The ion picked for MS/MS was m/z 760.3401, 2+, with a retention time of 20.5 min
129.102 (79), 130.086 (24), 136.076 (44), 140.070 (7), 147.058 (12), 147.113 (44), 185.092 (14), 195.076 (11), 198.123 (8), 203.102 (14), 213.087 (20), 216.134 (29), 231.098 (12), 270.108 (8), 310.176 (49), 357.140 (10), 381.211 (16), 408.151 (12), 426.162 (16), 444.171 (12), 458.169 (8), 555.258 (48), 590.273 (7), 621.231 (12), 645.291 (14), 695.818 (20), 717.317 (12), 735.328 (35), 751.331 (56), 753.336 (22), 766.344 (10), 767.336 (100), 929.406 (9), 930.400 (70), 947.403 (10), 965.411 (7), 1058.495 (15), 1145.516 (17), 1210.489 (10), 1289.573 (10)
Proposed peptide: ETGSSKYPN(+0.98)C(+71.04)AYK (0.99)
Modified residues: deamidation on N9 and propionamide on C10
Chemical formula: C65H98N16O24S
Theoretical neutral mass: 1518.6661 Da
Precursor error: -0.3 ppm
Share of listed intensity explained: 89%
Precursor neutral mass: 1518.666 Da
Fragment matches:
m/z 129.102: y_1-H2O
m/z 130.086: y_1-NH3
m/z 136.076: Imm-Y
m/z 147.113: y_1
m/z 198.123: internal-SK-H2O
m/z 203.102: a_2
m/z 213.087: b_2-H2O
m/z 216.134: internal-SK
m/z 231.098: b_2
m/z 270.108: b_3-H2O
m/z 310.176: y_2
m/z 357.140: b_4-H2O
m/z 381.211: y_3
m/z 444.171: b_5-H2O
m/z 458.169: internal-PN(+0.98)C(+71.04)A
m/z 555.258: y_4
m/z 590.273: b_6
m/z 621.231: internal-PN(+0.98)C(+71.04)AY
m/z 645.291: y_11^2
m/z 695.818: y_12^2
m/z 735.328: b_7-H2O
m/z 751.331: precursor-H2O^2
m/z 753.336: b_7
m/z 767.336: y_6
m/z 930.400: y_7
m/z 947.403: b_9-H2O
m/z 965.411: b_9
m/z 1058.495: y_8
m/z 1145.516: y_9
m/z 1210.489: b_11
m/z 1289.573: y_11

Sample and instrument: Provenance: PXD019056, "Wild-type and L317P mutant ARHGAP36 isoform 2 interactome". The origin of the sample is Mus musculus. Sample details: strain: NIH-3T3; material: fibroblast cells; treatment: retroviral transduction of ARHGAP36-LAP; time: 24 hours after transduction; medium: DMEM with 10% calf serum; extract: LAP tandem affinity purification (anti-GFP and S-protein beads), on-bead digest. enzyme=trypsin.